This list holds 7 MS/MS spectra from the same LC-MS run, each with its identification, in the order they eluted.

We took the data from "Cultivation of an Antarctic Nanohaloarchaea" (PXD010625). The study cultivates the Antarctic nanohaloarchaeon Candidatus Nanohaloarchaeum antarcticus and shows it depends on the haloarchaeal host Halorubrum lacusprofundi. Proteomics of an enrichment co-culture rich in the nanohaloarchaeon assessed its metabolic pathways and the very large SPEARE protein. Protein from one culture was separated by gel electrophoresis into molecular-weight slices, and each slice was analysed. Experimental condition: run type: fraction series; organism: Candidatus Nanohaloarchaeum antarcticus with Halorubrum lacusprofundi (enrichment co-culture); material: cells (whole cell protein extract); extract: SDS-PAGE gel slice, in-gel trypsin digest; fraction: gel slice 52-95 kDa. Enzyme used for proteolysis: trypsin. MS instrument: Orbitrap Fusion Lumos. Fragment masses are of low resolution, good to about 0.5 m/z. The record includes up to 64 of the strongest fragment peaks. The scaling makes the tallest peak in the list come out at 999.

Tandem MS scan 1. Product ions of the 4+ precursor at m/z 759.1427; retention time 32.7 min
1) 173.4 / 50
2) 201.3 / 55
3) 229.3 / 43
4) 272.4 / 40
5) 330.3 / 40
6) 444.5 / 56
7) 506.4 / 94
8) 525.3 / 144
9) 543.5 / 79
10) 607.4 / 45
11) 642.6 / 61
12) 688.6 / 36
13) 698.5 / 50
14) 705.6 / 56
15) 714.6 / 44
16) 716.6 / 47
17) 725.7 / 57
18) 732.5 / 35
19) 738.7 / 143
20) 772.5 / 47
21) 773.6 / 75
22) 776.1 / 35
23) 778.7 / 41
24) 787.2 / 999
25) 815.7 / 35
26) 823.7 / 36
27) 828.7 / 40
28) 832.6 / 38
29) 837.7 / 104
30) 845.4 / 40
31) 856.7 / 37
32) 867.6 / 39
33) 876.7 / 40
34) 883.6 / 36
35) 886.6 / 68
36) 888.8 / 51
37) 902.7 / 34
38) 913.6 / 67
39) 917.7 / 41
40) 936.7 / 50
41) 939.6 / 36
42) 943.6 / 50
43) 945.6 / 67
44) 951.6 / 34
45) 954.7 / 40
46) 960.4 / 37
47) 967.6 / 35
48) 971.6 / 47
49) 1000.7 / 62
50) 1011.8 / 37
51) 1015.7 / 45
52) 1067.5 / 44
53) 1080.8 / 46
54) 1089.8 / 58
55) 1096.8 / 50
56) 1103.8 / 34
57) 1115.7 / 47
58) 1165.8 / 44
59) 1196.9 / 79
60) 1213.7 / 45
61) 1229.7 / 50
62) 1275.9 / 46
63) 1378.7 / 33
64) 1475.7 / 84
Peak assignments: 525.3 [y5-18], 837.7 [b17-18^2+], 1196.9 [b24^2+], 543.5 [y5], 913.6 [y9], 1000.7 [y10], 642.6 [y6], 1089.8 [b22^2+], 725.7 [b15^2+], 444.5 [y4], 201.3 [b2], 1229.7 [y12], 1115.7 [y11], 1275.9 [y25^2+], 1015.7 [b11-18], 1165.8 [y23^2+], 828.7 [y16^2+], 856.7 [y8], 960.4 [b19^2+], 1378.7 [b14]
ID: TVAVLGYGSQGHAHAQNLNDSGVDVVVGLR
Estimated probability: 99%
Formula: C130H209N41O43
Calculated monoisotopic mass: 3032.5428 Da
Error: -0.4 ppm
Backbone bonds with an ion: 13 of 29
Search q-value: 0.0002
Precursor neutral mass: 3032.542 Da

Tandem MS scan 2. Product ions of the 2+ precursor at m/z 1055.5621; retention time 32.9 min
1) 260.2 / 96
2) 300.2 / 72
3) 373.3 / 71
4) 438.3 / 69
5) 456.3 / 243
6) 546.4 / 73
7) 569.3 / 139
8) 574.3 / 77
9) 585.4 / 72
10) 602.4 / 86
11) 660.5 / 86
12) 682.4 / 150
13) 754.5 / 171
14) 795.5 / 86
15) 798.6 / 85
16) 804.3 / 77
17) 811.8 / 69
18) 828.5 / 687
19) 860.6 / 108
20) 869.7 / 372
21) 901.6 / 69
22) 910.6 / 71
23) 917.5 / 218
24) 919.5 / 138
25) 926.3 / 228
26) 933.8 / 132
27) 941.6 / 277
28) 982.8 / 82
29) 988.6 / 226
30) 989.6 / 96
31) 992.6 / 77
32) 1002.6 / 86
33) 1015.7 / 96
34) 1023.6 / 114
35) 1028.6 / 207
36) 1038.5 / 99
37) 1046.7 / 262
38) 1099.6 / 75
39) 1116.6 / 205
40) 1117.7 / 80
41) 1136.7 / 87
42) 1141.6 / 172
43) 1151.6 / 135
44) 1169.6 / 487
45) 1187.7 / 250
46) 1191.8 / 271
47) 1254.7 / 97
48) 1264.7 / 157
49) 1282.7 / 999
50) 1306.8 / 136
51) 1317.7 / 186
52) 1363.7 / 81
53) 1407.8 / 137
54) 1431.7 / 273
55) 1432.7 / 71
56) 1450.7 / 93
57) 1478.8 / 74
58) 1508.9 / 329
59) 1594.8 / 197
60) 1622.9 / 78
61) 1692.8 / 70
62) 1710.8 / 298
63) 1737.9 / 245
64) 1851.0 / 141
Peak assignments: 1282.7 [b11], 828.5 [y8], 1169.6 [b10], 869.7 [b16^2+], 1508.9 [y14], 941.6 [y9], 1191.8 [y11], 1046.7 [parent-18^2+], 1737.9 [b16], 926.3 [y17^2+ or b17^2+], 1141.6 [a10], 1264.7 [b11-18], 1851.0 [y17 or b17], 919.5 [b8], 1407.8 [y13], 1306.8 [y12], 1151.6 [b10-18], 1038.5 [b9-18], 1254.7 [a11], 260.2 [b2 or y2], 1450.7 [b13], 660.5 [y6], 602.4 [b5], 982.8 [b18^2+], 1622.9 [b15], 804.3 [b7], 574.3 [a5], 585.4 [b5-17], 373.3 [y3], 901.6 [b8-18]
ID: MKDNITTDHIIPATADILK
Estimated probability: 99%
Formula: C92H156N24O30S
Calculated monoisotopic mass: 2109.1140 Da
Error: -2.1 ppm
Backbone bonds with an ion: 10 of 18
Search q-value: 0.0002
Precursor neutral mass: 2109.110 Da

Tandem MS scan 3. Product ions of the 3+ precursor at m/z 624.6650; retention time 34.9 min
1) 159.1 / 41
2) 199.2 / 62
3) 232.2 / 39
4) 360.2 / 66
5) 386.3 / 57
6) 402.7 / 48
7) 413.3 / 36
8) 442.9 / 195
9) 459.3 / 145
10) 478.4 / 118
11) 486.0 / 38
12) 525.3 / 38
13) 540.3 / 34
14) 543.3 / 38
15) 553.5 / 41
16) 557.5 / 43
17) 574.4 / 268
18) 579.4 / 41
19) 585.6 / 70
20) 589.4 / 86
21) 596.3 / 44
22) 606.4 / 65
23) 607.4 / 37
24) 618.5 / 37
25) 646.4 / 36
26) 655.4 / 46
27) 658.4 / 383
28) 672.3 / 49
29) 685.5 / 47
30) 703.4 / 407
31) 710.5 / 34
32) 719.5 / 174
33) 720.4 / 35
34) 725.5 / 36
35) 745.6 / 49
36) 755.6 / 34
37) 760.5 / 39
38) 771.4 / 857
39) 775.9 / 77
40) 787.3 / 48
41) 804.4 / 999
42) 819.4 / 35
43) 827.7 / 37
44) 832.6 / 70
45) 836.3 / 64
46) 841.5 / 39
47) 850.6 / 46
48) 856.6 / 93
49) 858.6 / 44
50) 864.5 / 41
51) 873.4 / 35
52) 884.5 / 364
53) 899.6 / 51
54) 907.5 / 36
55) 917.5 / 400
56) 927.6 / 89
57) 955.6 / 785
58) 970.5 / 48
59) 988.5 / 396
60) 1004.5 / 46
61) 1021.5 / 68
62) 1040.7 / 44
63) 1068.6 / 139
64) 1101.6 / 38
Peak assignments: 804.4 [y7], 771.4 [b7], 955.6 [b9], 703.4 [y6], 917.5 [y8], 988.5 [y9], 658.4 [b6], 884.5 [b8], 574.4 [y5], 442.9 [b8^2+], 459.3 [y4], 1068.6 [b10], 478.4 [b9^2+], 927.6 [a9], 360.2 [y3], 386.3 [b7^2+], 970.5 [y9-18], 685.5 [y6-18], 858.6 [y16^2+], 232.2 [y2], 525.3 [b5-18], 1101.6 [y10], 543.3 [b5]
ID: RVTDADLLAITEDVQGR
Estimated probability: 99%
Formula: C78H134N24O29
Calculated monoisotopic mass: 1870.9749 Da
Error: -0.9 ppm
Backbone bonds with an ion: 12 of 16
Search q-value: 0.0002
Precursor neutral mass: 1870.973 Da

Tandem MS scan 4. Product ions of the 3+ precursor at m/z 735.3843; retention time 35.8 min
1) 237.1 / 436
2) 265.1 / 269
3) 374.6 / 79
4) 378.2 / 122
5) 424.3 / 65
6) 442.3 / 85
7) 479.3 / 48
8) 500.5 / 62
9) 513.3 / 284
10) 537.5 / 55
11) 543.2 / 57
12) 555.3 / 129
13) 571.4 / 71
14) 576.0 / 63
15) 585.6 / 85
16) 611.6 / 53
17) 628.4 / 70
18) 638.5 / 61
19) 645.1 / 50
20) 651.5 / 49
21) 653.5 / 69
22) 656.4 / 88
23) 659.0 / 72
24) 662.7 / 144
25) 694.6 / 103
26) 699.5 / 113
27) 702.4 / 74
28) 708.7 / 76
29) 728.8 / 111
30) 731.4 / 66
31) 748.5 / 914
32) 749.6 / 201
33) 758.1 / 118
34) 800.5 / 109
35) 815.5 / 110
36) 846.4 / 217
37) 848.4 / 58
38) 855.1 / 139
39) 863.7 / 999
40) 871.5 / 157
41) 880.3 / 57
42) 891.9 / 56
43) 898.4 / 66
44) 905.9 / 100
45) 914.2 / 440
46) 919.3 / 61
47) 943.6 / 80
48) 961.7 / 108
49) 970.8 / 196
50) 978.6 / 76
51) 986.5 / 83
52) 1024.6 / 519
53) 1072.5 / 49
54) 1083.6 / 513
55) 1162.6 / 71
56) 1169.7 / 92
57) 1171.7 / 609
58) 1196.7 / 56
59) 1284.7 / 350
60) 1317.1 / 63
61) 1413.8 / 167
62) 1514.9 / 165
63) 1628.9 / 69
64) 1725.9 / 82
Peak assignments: 863.7 [y14^2+], 748.5 [y6], 1171.7 [y9], 1024.6 [y8], 914.2 [y15^2+], 237.1 [a2], 1284.7 [y10], 265.1 [b2], 749.6 [y6 iso1], 970.8 [y16^2+], 1413.8 [y11], 1514.9 [y12], 378.2 [b3], 758.1 [y12^2+], 961.7 [y16-18^2+], 1725.9 [y14], 1162.6 [b10-18], 1628.9 [y13], 731.4 [y6-17], 576.0 [y14^3+], 651.5 [y5], 479.3 [b4]
ID: TYLTPNTELFYLPANKYR
Estimated probability: 99%
Formula: C104H154N24O29
Calculated monoisotopic mass: 2203.1314 Da
Error: -0.1 ppm
Backbone bonds with an ion: 11 of 17
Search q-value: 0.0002
Precursor neutral mass: 2203.131 Da

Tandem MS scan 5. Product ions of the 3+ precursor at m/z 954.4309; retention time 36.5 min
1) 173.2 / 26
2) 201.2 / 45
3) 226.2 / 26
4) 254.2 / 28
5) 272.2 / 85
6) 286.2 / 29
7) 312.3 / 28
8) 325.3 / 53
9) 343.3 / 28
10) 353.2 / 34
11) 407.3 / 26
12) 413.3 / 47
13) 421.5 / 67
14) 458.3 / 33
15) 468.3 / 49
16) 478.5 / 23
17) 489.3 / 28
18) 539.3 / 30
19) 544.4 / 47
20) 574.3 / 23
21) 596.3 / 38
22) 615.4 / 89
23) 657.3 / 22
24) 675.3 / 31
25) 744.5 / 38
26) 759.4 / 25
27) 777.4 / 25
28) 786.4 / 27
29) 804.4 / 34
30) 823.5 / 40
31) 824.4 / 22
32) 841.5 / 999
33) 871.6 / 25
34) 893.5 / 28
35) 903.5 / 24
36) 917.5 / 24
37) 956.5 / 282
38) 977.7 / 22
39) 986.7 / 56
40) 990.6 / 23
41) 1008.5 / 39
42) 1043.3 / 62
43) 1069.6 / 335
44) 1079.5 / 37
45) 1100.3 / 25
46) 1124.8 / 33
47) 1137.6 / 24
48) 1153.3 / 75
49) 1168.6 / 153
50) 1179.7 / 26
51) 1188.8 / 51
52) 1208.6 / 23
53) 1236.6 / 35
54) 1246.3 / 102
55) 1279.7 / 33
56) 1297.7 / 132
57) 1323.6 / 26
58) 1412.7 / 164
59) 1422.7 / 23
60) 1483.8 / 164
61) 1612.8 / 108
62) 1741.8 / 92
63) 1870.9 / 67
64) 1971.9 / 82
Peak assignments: 841.5 [y7], 1069.6 [y9], 956.5 [y8], 1412.7 [y12], 1483.8 [y13], 1168.6 [y10], 1297.7 [y11], 1612.8 [y14], 1246.3 [y22^2+], 1741.8 [y15], 615.4 [y5], 272.2 [b3], 1971.9 [y17], 1153.3 [y20^2+], 421.5 [y7^2+], 1870.9 [y16], 1043.3 [y18^2+], 986.7 [y17^2+], 1188.8 [y21^2+], 468.3 [b5-18], 413.3 [y3], 544.4 [y4], 201.2 [b2], 823.5 [y7-18], 744.5 [y6], 596.3 [b7-18], 353.2 [b4-18], 1124.8 [y19^2+], 1279.7 [y11-18], 458.3 [a5], 539.3 [b6-18], 312.3 [y2], 343.3 [a4], 254.2 [b3-18], 173.2 [a2], 1179.7 [y21-18^2+], 777.4 [b8], 871.6 [y15^2+], 759.4 [b8-18]
ID: EAAVDAGYLTEEEADEVLDPEAMTHR
Estimated probability: 99%
Formula: C120H185N31O48S
Calculated monoisotopic mass: 2860.2709 Da
Error: -0.0 ppm
Backbone bonds with an ion: 23 of 25
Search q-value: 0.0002
Precursor neutral mass: 2860.271 Da

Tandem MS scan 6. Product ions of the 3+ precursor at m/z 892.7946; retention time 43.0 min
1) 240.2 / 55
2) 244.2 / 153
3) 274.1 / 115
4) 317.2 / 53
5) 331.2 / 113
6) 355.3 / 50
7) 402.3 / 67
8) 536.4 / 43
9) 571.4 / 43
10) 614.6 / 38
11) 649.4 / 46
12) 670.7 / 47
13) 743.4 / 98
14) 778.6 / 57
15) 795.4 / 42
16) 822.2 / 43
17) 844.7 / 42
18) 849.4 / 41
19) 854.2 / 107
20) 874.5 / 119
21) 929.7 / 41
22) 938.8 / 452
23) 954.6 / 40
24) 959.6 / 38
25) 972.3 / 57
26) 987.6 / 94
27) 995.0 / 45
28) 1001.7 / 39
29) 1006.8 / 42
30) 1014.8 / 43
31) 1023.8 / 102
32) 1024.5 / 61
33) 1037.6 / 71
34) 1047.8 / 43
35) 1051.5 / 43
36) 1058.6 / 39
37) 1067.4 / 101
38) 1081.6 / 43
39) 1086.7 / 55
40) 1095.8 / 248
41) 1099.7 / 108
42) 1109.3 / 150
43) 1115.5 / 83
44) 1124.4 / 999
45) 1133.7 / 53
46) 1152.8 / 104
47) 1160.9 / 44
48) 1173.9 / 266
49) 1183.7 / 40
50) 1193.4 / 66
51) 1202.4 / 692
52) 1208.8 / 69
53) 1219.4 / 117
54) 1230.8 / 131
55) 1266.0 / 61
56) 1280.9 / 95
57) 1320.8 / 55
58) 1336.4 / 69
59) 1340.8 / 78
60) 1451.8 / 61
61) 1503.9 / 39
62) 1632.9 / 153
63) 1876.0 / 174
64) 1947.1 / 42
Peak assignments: 1124.4 [y20^2+], 1202.4 [y22^2+], 938.8 [y15^2+], 1173.9 [y21^2+], 1095.8 [y19^2+], 1876.0 [y15], 244.2 [y2], 274.1 [b2], 331.2 [b3], 1152.8 [b21^2+], 1023.8 [y17^2+], 1067.4 [y18^2+], 1115.5 [y20-18^2+ or y20-17^2+], 1037.6 [y8-17], 402.3 [a4], 1451.8 [y11], 1266.0 [b23^2+], 778.6 [y6], 1086.7 [y19-18^2+], 355.3 [y3-18], 649.4 [y5], 995.0 [y16^2+], 536.4 [y4], 929.7 [y15-18^2+]
ID: LC(+57.02)GVGGSGIPVEVLRQFEELYEPK
Estimated probability: 99%
Formula: C120H190N30O37S
Calculated monoisotopic mass: 2675.3629 Da
Error: -0.3 ppm
Backbone bonds with an ion: 15 of 23
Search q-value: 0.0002
Precursor neutral mass: 2675.362 Da

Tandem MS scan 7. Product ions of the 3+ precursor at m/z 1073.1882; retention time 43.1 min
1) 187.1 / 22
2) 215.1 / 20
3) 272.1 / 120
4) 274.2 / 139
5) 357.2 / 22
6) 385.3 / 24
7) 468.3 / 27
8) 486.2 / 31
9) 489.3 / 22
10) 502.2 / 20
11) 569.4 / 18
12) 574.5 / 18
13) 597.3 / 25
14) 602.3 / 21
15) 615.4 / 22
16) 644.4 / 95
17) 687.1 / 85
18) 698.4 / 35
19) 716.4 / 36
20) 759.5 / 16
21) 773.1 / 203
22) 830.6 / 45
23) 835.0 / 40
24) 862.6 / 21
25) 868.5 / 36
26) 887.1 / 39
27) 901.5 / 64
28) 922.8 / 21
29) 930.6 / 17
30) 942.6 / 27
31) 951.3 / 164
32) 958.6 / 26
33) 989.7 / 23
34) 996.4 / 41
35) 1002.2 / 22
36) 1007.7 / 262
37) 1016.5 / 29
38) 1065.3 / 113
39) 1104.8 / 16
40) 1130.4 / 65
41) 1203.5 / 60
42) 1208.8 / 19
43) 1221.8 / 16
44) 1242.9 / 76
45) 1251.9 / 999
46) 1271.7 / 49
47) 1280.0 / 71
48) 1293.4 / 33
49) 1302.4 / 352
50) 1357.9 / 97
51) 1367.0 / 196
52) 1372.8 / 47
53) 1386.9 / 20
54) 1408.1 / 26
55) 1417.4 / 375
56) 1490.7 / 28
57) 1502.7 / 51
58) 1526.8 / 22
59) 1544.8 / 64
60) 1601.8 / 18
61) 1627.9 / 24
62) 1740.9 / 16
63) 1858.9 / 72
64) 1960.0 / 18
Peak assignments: 1251.9 [y24^2+], 1417.4 [y27^2+], 1302.4 [y25^2+], 1007.7 [y20^2+], 773.1 [y15^2+], 1367.0 [y26^2+], 951.3 [y19^2+], 274.2 [y2], 272.1 [b3], 1065.3 [y21^2+], 1357.9 [y26-18^2+], 644.4 [y6], 687.1 [y13^2+], 901.5 [y9], 1544.8 [y15], 1372.8 [y13], 887.1 [y17^2+], 716.4 [b7], 868.5 [y25^3+], 698.4 [b7-18], 1293.4 [y25-18^2+], 486.2 [b5], 1016.5 [y10], 468.3 [b5-18], 597.3 [b6-18], 385.3 [b4], 1002.2 [y29^3+], 1526.8 [y15-18], 357.2 [a4], 615.4 [b6], 187.1 [a2], 215.1 [b2], 759.5 [y7]
ID: DVGLTETPFEDIGALDGDSLRDAADALADVR
Estimated probability: 99%
Formula: C136H217N37O53
Calculated monoisotopic mass: 3216.5422 Da
Error: +0.2 ppm
Backbone bonds with an ion: 17 of 30
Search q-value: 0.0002
Precursor neutral mass: 3216.543 Da